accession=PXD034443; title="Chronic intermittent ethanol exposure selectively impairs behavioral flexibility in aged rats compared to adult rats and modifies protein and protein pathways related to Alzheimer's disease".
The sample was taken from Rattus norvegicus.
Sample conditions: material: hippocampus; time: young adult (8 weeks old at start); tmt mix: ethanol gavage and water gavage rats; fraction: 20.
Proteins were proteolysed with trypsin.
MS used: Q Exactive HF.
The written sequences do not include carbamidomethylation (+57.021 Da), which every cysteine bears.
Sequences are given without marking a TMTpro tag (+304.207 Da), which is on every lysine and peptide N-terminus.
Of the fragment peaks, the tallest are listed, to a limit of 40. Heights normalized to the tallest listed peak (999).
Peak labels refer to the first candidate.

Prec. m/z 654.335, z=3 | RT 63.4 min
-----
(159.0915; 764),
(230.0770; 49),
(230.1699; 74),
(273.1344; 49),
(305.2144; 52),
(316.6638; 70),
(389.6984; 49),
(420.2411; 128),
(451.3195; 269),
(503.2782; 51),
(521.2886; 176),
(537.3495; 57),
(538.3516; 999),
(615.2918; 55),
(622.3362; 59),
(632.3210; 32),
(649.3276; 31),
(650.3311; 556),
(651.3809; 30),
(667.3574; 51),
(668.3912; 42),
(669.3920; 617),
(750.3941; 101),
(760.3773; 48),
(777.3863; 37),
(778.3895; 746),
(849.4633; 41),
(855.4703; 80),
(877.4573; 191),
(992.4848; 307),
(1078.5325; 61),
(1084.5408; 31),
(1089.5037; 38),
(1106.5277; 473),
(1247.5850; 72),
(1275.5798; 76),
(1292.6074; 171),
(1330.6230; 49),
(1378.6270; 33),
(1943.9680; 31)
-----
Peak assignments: y1 +K at 451.3195, y2 +S at 538.3516, y3 +M at 669.3920, y4 +W at 855.4703, y6 +DN at 1084.5408, b1 +D at 420.2411, b2 +T at 521.2886, b3 +E at 650.3311, b4 +Q at 778.3895, b5 +V at 877.4573, b6 +D at 992.4848, b7 +N at 1106.5277, b8 +W at 1292.6074, y3-H2O at 651.3809, b2-H2O at 503.2782, b3-H2O at 632.3210, b4-H2O at 760.3773, b7-NH3 at 1089.5037, b8-NH3 at 1275.5798, a3 at 622.3362, a4 at 750.3941, a5 at 849.4633, a7 at 1078.5325, DN internal at 230.0770, immonium W at 159.0915, whole tag at 305.2144
Best hit: DTEQVDNWMSK
Estimated confidence: 0.99
Also possible: nothing close
Modifications: only the fixed ones; Chemical formula: C72[13C]14H135N17[15N]4O28S; Calculated monoisotopic mass: 1959.9857 Da; Cleavages seen: 10 of 10; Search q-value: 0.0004; Precursor neutral mass: 1959.983 Da